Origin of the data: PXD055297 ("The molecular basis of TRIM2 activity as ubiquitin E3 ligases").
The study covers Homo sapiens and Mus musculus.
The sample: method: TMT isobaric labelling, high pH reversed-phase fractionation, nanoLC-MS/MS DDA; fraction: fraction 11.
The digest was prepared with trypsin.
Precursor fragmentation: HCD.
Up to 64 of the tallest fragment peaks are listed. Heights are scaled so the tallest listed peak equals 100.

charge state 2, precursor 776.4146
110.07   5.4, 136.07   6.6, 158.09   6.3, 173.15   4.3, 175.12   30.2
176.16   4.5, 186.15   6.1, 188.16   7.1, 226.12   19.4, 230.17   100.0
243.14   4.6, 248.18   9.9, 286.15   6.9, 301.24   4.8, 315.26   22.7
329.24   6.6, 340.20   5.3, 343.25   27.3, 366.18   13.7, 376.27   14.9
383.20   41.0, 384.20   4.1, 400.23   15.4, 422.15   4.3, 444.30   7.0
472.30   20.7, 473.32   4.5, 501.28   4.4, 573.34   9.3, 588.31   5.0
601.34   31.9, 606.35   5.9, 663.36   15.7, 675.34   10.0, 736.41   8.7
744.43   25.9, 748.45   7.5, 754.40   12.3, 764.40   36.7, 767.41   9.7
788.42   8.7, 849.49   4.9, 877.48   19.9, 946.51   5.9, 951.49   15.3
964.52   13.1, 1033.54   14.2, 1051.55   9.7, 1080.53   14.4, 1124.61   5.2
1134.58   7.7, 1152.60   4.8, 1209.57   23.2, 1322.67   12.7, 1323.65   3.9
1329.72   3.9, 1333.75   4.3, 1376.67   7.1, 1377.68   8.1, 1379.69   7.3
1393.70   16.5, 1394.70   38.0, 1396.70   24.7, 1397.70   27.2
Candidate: [TMT6plex]-LEEYLSSTPQR
Posterior probability: 99%
Molecular formula: C65[13C]4H111N16[15N]O23
Theoretical neutral mass: 1550.8143 Da
Precursor mass error: +0.2 ppm
Intensity explained: 64%
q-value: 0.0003
Taxon: Homo sapiens
Specificity: one end was not made by the enzyme
Order not fixed by the main ion series: P9-Q10
Fragment assignments:
ion	m/z
immonium Y	136.07
y1-NH3	158.09
y1	175.12
int PQ	226.12
intact tag	230.17
y2-NH3	286.15
a1	315.26
b1	343.25
y3-NH3	383.20
y3	400.23
int EEY	422.15
a2	444.30
b2	472.30
y4	501.28
a3	573.34
y5	588.31
b3	601.34
y6	675.34
a4	736.41
b4	764.40
precursor-H2O 2+	767.41
y7	788.42
a5	849.49
b5	877.48
b6-H2O	946.51
y8	951.49
b6	964.52
b7-H2O	1033.54
b7	1051.55
y9	1080.53
b8-H2O	1134.58
b8	1152.60
y10	1209.57